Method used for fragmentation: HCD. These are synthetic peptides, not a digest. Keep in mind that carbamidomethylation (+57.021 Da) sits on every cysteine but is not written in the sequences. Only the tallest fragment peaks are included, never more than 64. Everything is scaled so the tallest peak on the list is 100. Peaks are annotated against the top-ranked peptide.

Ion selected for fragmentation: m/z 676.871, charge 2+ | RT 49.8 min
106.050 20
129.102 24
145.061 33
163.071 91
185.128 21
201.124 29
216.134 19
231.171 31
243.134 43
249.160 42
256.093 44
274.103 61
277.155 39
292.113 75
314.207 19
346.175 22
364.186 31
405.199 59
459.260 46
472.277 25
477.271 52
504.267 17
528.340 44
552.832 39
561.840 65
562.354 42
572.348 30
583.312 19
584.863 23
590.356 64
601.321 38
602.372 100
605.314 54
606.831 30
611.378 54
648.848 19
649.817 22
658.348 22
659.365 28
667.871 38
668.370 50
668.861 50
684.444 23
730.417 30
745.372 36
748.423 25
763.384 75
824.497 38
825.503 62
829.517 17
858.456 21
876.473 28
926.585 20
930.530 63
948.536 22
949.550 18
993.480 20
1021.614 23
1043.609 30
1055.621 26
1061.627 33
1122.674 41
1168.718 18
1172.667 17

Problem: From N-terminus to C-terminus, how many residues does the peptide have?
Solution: Residues: 13.

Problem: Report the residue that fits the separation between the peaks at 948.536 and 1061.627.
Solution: The residue mass of leucine or isoleucine (L/I) is 113.084, which matches the gap of 113.091.

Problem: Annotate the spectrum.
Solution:
106.050 y1
163.071 y2
292.113 y3
405.199 y4
504.267 y5
605.314 y6
763.384 y8
876.473 y9
277.155 b2
364.186 b3
477.271 b4
590.356 b5
748.423 b7
948.536 b9
1061.627 b10
145.061 y2-H2O
274.103 y3-H2O
745.372 y8-H2O
858.456 y9-H2O
346.175 b3-H2O
459.260 b4-H2O
572.348 b5-H2O
730.417 b7-H2O
930.530 b9-H2O
1043.609 b10-H2O
1172.667 b11-H2O
249.160 a2
667.871 p-H2O++
201.124 internal SL
243.134 internal IE
314.207 internal SLI
668.370 p-H2O++ M+1

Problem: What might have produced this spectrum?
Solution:
1) LYSLIGTTVIEGS	secure

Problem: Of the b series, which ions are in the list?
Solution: b2, b3, b4, b5, b7, b9 and b10.

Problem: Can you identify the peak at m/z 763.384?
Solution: Ion y8 is the peak at m/z 763.384: the last 8 residues (GTTVIEGS), charge 1+.

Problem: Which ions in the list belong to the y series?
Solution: y1, y2, y3, y4, y5, y6, y8 and y9.